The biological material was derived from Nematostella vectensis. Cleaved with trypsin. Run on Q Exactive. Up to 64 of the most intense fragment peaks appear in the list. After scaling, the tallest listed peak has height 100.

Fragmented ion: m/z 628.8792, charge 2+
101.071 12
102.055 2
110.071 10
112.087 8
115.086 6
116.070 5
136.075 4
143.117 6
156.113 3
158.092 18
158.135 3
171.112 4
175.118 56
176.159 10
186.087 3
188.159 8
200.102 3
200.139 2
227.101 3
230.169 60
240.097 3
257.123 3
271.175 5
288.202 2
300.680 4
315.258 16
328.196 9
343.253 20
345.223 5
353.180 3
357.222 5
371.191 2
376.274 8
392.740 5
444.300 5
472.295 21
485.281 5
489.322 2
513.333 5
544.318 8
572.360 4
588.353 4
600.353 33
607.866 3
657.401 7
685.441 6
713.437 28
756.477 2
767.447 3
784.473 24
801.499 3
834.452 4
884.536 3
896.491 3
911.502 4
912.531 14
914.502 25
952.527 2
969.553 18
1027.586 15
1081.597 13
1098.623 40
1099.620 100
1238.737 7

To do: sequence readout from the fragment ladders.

Precursor m/z 628.8792 at 2+ works out to 1255.744 Da neutral mass.

The y-ion series, read from the C-terminus, with a start of 19.018 (water plus a proton):
y1 175.118: +156.100 = R
y2 288.202: +113.084 = L/I
y3 345.223: +57.021 = G
y5 544.318: +199.095 = possibly A + Q
y6 657.401: +113.083 = L/I
y8 914.502: +257.101 = possibly A + W, or C(+57.02) + P, or E + Q
Step from the last y ion to MH+: 342.25 = L/I with the terminal +229.16

b ladder, read from the N-terminal end, beginning with a proton (1.007):
b1 343.253: +342.246 = L/I with the terminal +229.16
b2 472.295: +129.042 = E
b3 600.353: +128.058 = Q
b4 713.437: +113.084 = L/I
b5 784.473: +71.036 = A
b6 912.531: +128.058 = Q
b7 969.553: +57.022 = G
Step from the last b ion to MH+ less water: 269.19 = possibly L/I + R

The matched sequence, [TMT6plex]-LEQLAQGLR, has a theoretical mass of 1255.745 Da. The mass differences alone cannot distinguish L from I.

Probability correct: 0.99
Marked peaks: 175.118 = y1 | 288.202 = y2 | 345.223 = y3 | 544.318 = y5 | 657.401 = y6 | 914.502 = y8 | 343.253 = b1 | 472.295 = b2 | 600.353 = b3 | 713.437 = b4 | 784.473 = b5 | 912.531 = b6 | 969.553 = b7 | 158.092 = y1-NH3 | 271.175 = y2-NH3 | 328.196 = y3-NH3 | 896.491 = y8-H2O | 767.447 = b5-NH3 | 952.527 = b7-NH3 | 315.258 = a1 | 444.300 = a2 | 572.360 = a3 | 685.441 = a4 | 756.477 = a5 | 884.536 = a6 | 143.117 = int(GL-CO) | 171.112 = int(GL) | 186.087 = int(QG) | 200.102 = int(AQ) | 257.123 = int(AQG) | 353.180 = int(EQL-H2O) | 371.191 = int(EQL) | 101.071 = imm(Q) | 102.055 = imm(E) | 112.087 = imm(R-NH3) | 230.169 = whole tag